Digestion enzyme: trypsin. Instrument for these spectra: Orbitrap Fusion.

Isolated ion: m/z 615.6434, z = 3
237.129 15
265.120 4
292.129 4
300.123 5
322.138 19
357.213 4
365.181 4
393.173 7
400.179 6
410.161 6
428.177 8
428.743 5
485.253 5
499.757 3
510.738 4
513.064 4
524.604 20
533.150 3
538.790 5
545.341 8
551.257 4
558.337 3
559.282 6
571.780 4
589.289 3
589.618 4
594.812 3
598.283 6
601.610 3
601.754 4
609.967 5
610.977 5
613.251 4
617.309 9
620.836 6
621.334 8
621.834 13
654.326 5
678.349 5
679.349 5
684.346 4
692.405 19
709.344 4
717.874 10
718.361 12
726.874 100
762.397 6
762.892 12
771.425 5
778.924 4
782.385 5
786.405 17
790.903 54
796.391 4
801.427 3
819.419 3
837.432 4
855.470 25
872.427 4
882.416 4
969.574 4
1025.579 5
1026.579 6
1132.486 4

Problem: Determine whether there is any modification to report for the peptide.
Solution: None.

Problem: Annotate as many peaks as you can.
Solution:
  545.341 y4+
  692.405 y5+ +F
  855.470 y6+ +Y
  1025.579 y8+ +GI
  620.836 y10++ +SQ
  678.349 y11++ +D
  726.874 y12++ +P
  762.397 y13++ +A
  790.903 y14++ +G
  872.427 y15++ +Y
  265.120 b2+ +TY
  322.138 b3+ +G
  393.173 b4+ +A
  717.874 y12-H2O++
  718.361 y12-NH3++
  782.385 y14-NH3++
  365.181 a4+
  609.967 p-NH3+++
  292.129 internal YGA
  428.177 internal PDSQ
  598.283 internal PDSQGI
  621.334 y10++ isotope
  1026.579 y8+ isotope

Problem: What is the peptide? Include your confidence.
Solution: {"TYGAPDSQGIYFELRK": 0.99}

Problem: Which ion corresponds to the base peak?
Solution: m/z 726.874 represents y12++, namely the last 12 residues (PDSQGIYFELRK), charge 2+.

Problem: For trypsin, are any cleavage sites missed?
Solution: The missed-cleavage count is 1, with no cut after R15.

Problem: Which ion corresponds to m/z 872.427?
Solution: Peak m/z 872.427 -> y15++: the last 15 residues (YGAPDSQGIYFELRK), charge 2+.